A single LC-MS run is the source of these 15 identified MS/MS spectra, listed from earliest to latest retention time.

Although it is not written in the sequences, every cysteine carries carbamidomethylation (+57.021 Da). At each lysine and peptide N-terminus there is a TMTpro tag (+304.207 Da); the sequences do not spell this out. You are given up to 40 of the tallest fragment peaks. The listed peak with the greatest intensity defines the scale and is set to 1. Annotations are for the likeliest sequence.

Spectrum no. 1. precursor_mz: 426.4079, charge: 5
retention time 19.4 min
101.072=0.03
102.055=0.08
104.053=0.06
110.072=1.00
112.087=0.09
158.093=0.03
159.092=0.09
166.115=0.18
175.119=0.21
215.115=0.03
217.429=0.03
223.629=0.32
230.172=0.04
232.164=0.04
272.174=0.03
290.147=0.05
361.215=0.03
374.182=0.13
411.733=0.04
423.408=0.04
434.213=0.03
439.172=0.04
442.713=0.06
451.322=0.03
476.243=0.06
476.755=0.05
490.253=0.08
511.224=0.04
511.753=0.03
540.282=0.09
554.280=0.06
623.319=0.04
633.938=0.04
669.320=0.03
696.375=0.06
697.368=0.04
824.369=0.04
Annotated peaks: 175.12 is y(1), 166.12 is y(2)++, 223.63 is y(3)++, 374.18 is y(5)++, 442.71 is y(6)++, 490.25 is b(5)++, 554.28 is b(6)++, 158.09 is y(1)-NH3, 215.12 is y(3)-NH3++, 439.17 is internal HWD, 101.07 is Q immonium, 102.06 is E immonium, 104.05 is M immonium, 110.07 is H immonium, 112.09 is R-NH3 immonium, 159.09 is W immonium
Proposed peptides:
  RMEEEQHHWDDRR [confident]
Share of listed intensity explained: 74%; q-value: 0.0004; Protein match: Zinc finger RNA-binding protein (Zfr, O88532)

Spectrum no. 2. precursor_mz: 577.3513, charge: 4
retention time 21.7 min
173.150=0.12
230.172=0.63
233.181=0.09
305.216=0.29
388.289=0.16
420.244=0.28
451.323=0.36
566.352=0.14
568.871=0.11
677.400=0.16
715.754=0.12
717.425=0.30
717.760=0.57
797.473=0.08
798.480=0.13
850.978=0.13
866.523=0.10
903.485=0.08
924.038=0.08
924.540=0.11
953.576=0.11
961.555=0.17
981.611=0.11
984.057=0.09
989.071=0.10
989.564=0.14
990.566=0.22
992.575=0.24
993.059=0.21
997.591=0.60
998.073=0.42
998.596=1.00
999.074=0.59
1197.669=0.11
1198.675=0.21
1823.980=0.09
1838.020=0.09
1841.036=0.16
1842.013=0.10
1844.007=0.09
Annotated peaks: 451.32 is y(1), 566.35 is y(2), 677.40 is y(6)++, 420.24 is b(1), 305.22 is tag ion
Proposed peptides:
  DKTPEEKDK [probable]
Share of listed intensity explained: 14%; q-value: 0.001; Protein match: Microtubule-associated protein 1A (Map1a, Q9QYR6)

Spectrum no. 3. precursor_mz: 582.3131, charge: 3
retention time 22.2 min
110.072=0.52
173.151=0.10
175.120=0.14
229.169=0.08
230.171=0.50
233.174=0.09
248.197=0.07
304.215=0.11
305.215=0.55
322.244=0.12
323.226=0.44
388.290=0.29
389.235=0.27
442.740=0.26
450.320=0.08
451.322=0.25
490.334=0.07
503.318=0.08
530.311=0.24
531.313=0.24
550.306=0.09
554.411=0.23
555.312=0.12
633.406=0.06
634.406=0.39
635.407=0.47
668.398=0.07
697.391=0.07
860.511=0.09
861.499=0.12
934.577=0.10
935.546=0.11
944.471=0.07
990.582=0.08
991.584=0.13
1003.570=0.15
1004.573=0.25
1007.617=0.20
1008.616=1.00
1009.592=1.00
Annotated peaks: 451.32 is y(1), 697.39 is y(3), 555.31 is b(2), 668.40 is b(3), 110.07 is H immonium, 305.22 is tag ion
Proposed peptides:
  YSLHENMDK [probable]
Share of listed intensity explained: 17%; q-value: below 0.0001; Protein match: Monoacylglycerol lipase ABHD6 (Abhd6, Q8R2Y0)

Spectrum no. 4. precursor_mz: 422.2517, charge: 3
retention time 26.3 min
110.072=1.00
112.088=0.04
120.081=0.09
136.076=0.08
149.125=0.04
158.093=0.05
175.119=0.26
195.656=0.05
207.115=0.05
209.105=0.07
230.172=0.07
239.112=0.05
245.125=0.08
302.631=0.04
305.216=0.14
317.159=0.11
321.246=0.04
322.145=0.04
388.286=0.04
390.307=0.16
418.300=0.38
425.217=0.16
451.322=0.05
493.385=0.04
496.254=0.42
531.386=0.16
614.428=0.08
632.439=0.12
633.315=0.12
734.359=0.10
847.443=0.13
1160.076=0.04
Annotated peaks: 175.12 is y(1), 425.22 is y(3), 496.25 is y(4), 633.32 is y(5), 317.16 is y(5)++, 734.36 is y(6), 847.44 is y(7), 418.30 is b(1), 531.39 is b(2), 632.44 is b(3), 158.09 is y(1)-NH3, 245.13 is y(2)-NH3, 614.43 is b(3)-H2O, 390.31 is a(1), 209.11 is internal HA, 239.11 is internal TH, 110.07 is H immonium, 112.09 is R-NH3 immonium, 136.08 is Y immonium, 305.22 is tag ion
Proposed peptides:
  ILTHAYSR [confident]
Share of listed intensity explained: 86%; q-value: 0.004; Protein match: Translation initiation factor eIF2B subunit alpha (Eif2b1, Q99LC8)

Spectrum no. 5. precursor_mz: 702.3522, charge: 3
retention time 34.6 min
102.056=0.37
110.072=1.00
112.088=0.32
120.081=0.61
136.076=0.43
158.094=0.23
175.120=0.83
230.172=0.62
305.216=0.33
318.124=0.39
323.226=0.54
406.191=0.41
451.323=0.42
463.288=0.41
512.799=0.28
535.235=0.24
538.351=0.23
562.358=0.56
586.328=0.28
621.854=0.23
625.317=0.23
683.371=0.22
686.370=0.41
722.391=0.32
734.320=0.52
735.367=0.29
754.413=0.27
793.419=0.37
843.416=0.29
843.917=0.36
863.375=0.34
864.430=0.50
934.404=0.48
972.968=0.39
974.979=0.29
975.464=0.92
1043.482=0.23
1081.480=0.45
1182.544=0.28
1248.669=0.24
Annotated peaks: 175.12 is y(1), 406.19 is y(3), 535.24 is y(4), 734.32 is y(6), 863.38 is y(7), 934.40 is y(8), 1081.48 is y(9), 1182.54 is y(10), 843.42 is y(14)++, 512.80 is b(6)++, 586.33 is b(7)++, 621.85 is b(8)++, 686.37 is b(9)++, 158.09 is y(1)-NH3, 318.12 is y(2)-NH3, 722.39 is b(3)-NH3, 793.42 is b(4)-NH3, 102.06 is E immonium, 112.09 is R-NH3 immonium, 120.08 is F immonium, 136.08 is Y immonium, 305.22 is tag ion, 843.92 is y(14)++ M+1
Proposed peptides:
  DRYALTFAEAQEACR [confident]
Share of listed intensity explained: 54%; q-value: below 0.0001; Protein match: Neurocan core protein (Ncan, P55066)

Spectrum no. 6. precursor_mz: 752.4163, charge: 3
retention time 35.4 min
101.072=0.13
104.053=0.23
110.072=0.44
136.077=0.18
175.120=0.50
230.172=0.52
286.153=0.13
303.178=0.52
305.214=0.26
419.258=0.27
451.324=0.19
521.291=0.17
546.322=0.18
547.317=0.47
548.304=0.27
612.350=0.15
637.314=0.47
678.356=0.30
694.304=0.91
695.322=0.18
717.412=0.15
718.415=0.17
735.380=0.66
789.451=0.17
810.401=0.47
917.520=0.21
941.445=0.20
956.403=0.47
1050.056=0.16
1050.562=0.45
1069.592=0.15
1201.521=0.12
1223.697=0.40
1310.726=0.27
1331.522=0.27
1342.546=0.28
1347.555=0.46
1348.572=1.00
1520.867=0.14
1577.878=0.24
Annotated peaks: 175.12 is y(1), 637.31 is y(5), 1223.70 is y(8), 612.35 is y(8)++, 1310.73 is y(9), 1520.87 is y(11), 1577.88 is y(12), 789.45 is y(12)++, 419.26 is b(1), 547.32 is b(2), 678.36 is b(3), 735.38 is b(4), 101.07 is Q immonium, 104.05 is M immonium, 305.21 is tag ion
Proposed peptides:
  NQMGPISPGKPMFSR [confident]
Share of listed intensity explained: 36%; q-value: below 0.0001; Protein match: Constitutive coactivator of PPAR-gamma-like protein 2 (Fam120c, Q8C3F2)

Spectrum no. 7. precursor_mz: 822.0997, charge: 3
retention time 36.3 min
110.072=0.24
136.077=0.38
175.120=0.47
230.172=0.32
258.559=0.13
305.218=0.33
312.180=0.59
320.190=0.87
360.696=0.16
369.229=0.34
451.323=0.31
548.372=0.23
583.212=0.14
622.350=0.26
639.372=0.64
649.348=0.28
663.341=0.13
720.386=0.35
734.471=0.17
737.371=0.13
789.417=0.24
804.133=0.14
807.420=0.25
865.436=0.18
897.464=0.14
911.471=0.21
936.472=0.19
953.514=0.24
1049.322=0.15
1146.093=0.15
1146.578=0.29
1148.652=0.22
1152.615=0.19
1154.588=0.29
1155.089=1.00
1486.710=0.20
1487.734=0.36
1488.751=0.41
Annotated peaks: 175.12 is y(1), 369.23 is y(3), 639.37 is y(6), 320.19 is y(6)++, 649.35 is b(3), 720.39 is b(4), 807.42 is b(5), 622.35 is y(6)-NH3, 737.37 is y(7)-NH3, 865.44 is y(8)-NH3, 936.47 is y(9)-NH3, 789.42 is b(5)-H2O, 136.08 is Y immonium, 305.22 is tag ion
Proposed peptides:
  ESQASYSLELVAQDGGRPPR [probable]
Share of listed intensity explained: 43%; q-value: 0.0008; Protein match: Protocadherin-8 (Pcdh8, Q7TSK3)

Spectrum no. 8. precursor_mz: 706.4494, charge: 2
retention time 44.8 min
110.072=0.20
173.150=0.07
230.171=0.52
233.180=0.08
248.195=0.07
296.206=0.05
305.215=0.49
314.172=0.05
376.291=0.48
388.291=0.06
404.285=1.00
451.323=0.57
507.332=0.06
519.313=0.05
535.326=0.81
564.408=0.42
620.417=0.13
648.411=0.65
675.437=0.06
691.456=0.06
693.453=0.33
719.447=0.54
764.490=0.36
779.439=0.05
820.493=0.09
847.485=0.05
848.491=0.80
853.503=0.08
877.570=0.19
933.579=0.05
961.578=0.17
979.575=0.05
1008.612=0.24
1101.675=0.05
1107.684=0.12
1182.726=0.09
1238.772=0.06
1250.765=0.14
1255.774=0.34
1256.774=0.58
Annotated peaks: 451.32 is y(1), 564.41 is y(2), 693.45 is y(3), 764.49 is y(4), 877.57 is y(5), 1008.61 is y(6), 404.29 is b(1), 535.33 is b(2), 648.41 is b(3), 719.45 is b(4), 848.49 is b(5), 961.58 is b(6), 675.44 is y(3)-H2O, 376.29 is a(1), 507.33 is a(2), 620.42 is a(3), 691.46 is a(4), 820.49 is a(5), 933.58 is a(6), 314.17 is internal LAE, 305.22 is tag ion
Proposed peptides:
  VMLAELK [confident]
Share of listed intensity explained: 74%; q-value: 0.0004; Protein match: Protein kinase C epsilon type (Prkce, P16054)

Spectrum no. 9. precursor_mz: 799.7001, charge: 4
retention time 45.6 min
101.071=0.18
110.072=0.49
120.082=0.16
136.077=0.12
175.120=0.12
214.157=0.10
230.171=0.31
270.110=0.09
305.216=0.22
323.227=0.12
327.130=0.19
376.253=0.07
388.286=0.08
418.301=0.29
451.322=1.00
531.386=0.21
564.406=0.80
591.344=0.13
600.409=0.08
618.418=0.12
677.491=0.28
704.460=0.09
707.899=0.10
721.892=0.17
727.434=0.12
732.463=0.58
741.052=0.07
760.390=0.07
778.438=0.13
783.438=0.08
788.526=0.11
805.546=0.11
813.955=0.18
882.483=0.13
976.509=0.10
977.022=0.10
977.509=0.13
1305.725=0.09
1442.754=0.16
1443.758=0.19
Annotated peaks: 451.32 is y(1), 564.41 is y(2), 677.49 is y(3), 805.55 is y(4), 418.30 is b(1), 531.39 is b(2), 618.42 is b(3), 732.46 is b(4), 1305.73 is b(9), 721.89 is b(10)++, 778.44 is b(11)++, 813.96 is b(12)++, 882.48 is b(13)++, 976.51 is b(15)++, 741.05 is b(18)+++, 788.53 is y(4)-NH3, 600.41 is b(3)-H2O, 270.11 is internal PGD, 327.13 is internal GPGD, 101.07 is Q immonium, 110.07 is H immonium, 120.08 is F immonium, 305.22 is tag ion
Proposed peptides:
  LISNPTNFNHIAHMGPGDGIQILK [confident]
Share of listed intensity explained: 73%; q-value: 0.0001; Protein match: Serine/threonine-protein kinase MRCK alpha (Cdc42bpa, Q3UU96)

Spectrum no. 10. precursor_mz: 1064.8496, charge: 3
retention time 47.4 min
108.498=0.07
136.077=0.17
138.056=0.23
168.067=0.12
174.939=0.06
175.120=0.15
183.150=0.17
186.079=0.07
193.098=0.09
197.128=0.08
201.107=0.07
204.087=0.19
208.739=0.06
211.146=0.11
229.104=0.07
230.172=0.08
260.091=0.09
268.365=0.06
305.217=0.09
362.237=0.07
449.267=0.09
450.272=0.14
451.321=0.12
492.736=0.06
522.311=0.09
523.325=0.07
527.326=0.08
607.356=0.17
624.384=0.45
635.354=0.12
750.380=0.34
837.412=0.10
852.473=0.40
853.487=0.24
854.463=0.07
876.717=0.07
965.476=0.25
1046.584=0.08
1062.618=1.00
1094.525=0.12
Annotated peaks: 175.12 is y(1), 527.33 is y(5), 624.38 is y(6), 852.47 is y(8), 1062.62 is y(10), 362.24 is b(1), 449.27 is b(2), 635.35 is b(3), 750.38 is b(4), 837.41 is b(5), 965.48 is b(6), 607.36 is a(3), 183.15 is internal PL-CO, 197.13 is internal VP, 201.11 is internal PM-CO, 211.15 is internal PL, 229.10 is internal PM, 260.09 is internal DGS, 450.27 is internal PGPVV, 136.08 is Y immonium, 305.22 is tag ion
Proposed peptides:
  GSWDSQQDGSGYESDGAVPLPMPGPVVR [probable]
Share of listed intensity explained: 68%; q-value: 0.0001; Protein match: Rho GTPase-activating protein 39 (Arhgap39, P59281)

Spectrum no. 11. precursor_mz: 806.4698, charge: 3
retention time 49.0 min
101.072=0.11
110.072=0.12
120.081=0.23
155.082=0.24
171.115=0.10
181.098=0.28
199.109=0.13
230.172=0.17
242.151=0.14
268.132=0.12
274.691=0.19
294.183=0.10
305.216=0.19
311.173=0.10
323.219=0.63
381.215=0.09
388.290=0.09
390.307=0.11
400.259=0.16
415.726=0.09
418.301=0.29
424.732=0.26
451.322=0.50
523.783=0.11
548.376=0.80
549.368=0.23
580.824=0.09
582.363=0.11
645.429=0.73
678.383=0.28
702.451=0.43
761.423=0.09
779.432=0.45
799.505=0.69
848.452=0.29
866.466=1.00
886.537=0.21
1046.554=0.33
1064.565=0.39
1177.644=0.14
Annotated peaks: 451.32 is y(1), 548.38 is y(2), 274.69 is y(2)++, 645.43 is y(3), 323.22 is y(3)++, 702.45 is y(4), 799.51 is y(5), 400.26 is y(5)++, 886.54 is y(6), 418.30 is b(1), 678.38 is b(3), 779.43 is b(4), 866.47 is b(5), 1064.57 is b(7), 1177.64 is b(8), 761.42 is b(4)-H2O, 848.45 is b(5)-H2O, 1046.55 is b(7)-H2O, 390.31 is a(1), 155.08 is internal PG, 171.12 is internal PT-CO, 181.10 is internal PT-H2O, 199.11 is internal PT, 242.15 is internal LQ, 101.07 is Q immonium, 305.22 is tag ion
Proposed peptides:
  IMETSPTLLQISPGPPK [probable]
Share of listed intensity explained: 82%; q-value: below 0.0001; Protein match: Rab11 family-interacting protein 5 (Rab11fip5, Q8R361)

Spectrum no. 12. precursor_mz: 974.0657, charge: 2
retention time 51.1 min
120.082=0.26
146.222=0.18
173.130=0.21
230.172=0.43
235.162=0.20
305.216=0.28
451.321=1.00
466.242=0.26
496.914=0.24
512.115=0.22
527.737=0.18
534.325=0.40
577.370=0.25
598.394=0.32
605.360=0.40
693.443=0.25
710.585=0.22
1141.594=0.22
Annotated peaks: 451.32 is y(1), 693.44 is y(3), 534.33 is b(3), 605.36 is b(4), 1141.59 is b(8), 120.08 is F immonium, 305.22 is tag ion
Proposed peptides:
  AASAPYFEILEK [probable]
Share of listed intensity explained: 51%; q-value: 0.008; Protein match: Gamma-tubulin complex component 2 (Tubgcp2, Q921G8)

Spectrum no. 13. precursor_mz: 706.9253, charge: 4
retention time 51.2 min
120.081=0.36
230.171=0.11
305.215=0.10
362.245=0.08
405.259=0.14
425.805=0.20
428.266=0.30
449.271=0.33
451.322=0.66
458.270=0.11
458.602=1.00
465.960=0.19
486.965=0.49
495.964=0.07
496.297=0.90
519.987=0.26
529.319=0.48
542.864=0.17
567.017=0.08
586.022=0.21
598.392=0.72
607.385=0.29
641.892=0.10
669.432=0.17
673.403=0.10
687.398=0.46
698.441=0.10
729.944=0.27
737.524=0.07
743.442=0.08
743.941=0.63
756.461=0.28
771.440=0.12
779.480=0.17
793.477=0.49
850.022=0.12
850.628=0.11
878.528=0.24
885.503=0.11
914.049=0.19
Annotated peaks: 451.32 is y(1), 598.39 is y(2), 669.43 is y(3), 756.46 is y(4), 885.50 is y(5), 737.52 is b(1), 425.81 is b(2)++, 542.86 is b(4)++, 362.25 is b(4)+++, 607.39 is b(5)++, 405.26 is b(5)+++, 687.40 is b(6)++, 458.60 is b(6)+++, 743.94 is b(7)++, 496.30 is b(7)+++, 793.48 is b(8)++, 529.32 is b(8)+++, 850.02 is b(9)++, 567.02 is b(9)+++, 878.53 is b(10)++, 586.02 is b(10)+++, 914.05 is b(11)++, 120.08 is F immonium, 305.22 is tag ion
Proposed peptides:
  KIPHECLVIGALESAFK [confident]
Share of listed intensity explained: 74%; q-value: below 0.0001; Protein match: Protein phosphatase 1H (Ppm1h, Q3UYC0)

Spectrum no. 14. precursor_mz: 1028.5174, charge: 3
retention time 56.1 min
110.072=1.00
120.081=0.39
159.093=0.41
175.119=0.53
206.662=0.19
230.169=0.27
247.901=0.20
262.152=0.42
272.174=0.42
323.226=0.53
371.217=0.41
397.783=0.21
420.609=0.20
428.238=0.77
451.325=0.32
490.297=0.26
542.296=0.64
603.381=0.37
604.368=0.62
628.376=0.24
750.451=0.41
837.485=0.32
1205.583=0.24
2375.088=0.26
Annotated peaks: 175.12 is y(1), 272.17 is y(2), 628.38 is y(6), 1205.58 is y(11), 490.30 is b(2), 603.38 is b(3), 750.45 is b(4), 837.49 is b(5), 120.08 is F immonium, 159.09 is W immonium
Proposed peptides:
  GQLFSWGAGSDGQLGLMTTEDSVAVPR [probable]
Share of listed intensity explained: 37%; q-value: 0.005; Protein match: Hect domain and RLD 3 (Herc3, A6H6S0)

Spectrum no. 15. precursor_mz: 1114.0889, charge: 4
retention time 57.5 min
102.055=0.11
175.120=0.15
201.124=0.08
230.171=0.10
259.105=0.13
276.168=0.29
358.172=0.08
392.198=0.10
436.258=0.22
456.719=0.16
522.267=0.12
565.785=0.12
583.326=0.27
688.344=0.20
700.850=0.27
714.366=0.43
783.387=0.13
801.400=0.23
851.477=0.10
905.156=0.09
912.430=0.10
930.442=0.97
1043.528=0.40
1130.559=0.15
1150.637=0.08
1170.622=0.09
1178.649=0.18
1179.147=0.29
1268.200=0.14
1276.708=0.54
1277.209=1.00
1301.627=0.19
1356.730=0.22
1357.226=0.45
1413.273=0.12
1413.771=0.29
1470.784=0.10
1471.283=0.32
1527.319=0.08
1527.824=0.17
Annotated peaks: 175.12 is y(1), 276.17 is y(2), 688.34 is y(5), 1178.65 is y(18)++, 1276.71 is y(20)++, 851.48 is y(20)+++, 1356.73 is y(21)++, 1413.27 is y(22)++, 1470.78 is y(23)++, 1527.32 is y(24)++, 436.26 is b(1), 583.33 is b(2), 714.37 is b(3), 801.40 is b(4), 930.44 is b(5), 1043.53 is b(6), 1130.56 is b(7), 1301.63 is b(9), 1268.20 is y(20)-NH3++, 783.39 is b(4)-H2O, 912.43 is b(5)-H2O, 1471.28 is b(22)-H2O++, 201.12 is internal LS, 259.11 is internal SGN, 358.17 is internal SGNV, 102.06 is E immonium, 1179.15 is y(18)++ M+1, 1277.21 is y(20)++ M+1, 1357.23 is y(21)++ M+1, 1413.77 is y(22)++ M+1, 1527.82 is y(24)++ M+1
Proposed peptides:
  MFMSELSGNVIDICPVGALTSKPYAFTARPWETR [confident]
Share of listed intensity explained: 88%; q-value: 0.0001; Protein match: NADH-ubiquinone oxidoreductase 75 kDa subunit, mitochondrial (Ndufs1, Q91VD9)

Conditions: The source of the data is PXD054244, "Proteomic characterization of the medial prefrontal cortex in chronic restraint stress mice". Sample origin: Mus musculus. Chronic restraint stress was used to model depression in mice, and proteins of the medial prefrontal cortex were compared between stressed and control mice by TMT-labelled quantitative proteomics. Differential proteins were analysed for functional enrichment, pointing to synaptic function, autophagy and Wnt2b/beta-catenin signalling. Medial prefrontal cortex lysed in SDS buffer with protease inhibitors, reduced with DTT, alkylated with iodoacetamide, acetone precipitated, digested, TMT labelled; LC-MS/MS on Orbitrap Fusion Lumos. Experimental condition: material: medial prefrontal cortex. Digestion protease: trypsin. Instrument of acquisition: Orbitrap Fusion Lumos.